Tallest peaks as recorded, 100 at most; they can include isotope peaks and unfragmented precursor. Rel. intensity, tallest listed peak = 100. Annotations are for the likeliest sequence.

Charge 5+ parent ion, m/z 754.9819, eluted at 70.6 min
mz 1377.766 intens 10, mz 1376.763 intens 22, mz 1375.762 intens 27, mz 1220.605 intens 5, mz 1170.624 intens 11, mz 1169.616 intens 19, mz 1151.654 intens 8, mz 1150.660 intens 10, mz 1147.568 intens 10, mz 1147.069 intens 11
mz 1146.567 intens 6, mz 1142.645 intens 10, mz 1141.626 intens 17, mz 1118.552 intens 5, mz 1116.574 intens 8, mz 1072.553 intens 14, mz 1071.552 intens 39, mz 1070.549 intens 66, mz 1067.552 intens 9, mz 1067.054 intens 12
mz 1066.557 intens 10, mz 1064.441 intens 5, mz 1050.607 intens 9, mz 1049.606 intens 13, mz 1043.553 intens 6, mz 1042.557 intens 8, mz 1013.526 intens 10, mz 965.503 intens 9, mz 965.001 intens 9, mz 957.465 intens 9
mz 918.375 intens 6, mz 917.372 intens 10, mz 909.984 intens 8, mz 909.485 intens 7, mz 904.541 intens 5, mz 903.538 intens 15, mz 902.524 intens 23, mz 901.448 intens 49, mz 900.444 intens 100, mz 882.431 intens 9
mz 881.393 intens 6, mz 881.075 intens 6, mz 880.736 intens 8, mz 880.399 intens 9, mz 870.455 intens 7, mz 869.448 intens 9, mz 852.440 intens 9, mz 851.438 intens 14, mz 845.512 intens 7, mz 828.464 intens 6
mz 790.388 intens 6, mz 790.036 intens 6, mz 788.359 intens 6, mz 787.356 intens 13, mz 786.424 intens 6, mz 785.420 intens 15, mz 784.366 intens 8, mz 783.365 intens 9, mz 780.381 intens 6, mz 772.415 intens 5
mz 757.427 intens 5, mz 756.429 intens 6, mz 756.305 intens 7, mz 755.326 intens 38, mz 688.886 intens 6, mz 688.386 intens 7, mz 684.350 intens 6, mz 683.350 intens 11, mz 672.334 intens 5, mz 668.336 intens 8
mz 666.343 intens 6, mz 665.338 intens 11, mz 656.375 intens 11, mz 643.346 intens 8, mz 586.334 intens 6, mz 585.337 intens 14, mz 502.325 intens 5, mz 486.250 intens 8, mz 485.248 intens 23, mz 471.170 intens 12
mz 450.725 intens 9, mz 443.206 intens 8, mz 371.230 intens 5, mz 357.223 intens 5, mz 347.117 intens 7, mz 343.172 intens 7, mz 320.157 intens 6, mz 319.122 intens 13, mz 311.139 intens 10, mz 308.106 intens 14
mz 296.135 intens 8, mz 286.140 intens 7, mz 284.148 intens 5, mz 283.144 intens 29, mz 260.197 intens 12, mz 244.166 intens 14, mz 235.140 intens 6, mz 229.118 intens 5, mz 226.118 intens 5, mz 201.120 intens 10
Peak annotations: [(260.197, "y2 +IK"), (502.325, "y4 +LE"), (845.512, "y8"), (902.524, "y9 +G"), (1049.606, "y10 +F"), (1150.660, "y11 +T"), (357.223, "b3 +ISR"), (585.337, "b5 +VE"), (656.375, "b6 +A"), (785.420, "b7 +E"), (900.444, "b8 +D"), (450.725, "b8(2+)"), (1013.526, "b9 +L"), (1070.549, "b10 +G"), (1169.616, "b11 +V"), (371.230, "y3-H2O"), (882.431, "b8-H2O"), (757.427, "a7"), (1042.557, "a10"), (1141.626, "a11"), (286.140, "int DLG"), (471.170, "int YC[Carbamidomethyl]F"), (786.424, "b7+i"), (901.448, "b8+i"), (1043.553, "a10+i"), (1050.607, "y10+i"), (1071.552, "b10+i"), (1072.553, "b10+2i"), (1151.654, "y11+i"), (1170.624, "b11+i")]
Ranking:
1. ISRVEAEDLGVYYC[Carbamidomethyl]FQGSHFPYTFGGGTKLEIK as its M+2 isotope	good, 90%
Formula: C173H254N42O51S
Explained intensity: 44%
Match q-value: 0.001
Observed mass: 3769.873 Da (M+2 peak)
Order not fixed by the main ion series: I1-R3, V4-E5, Y12-Y22, G26-K29, L30-E31, I32-K33

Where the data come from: Proteolysis: trypsin. Which instrument and fragmentation? Q Exactive and HCD.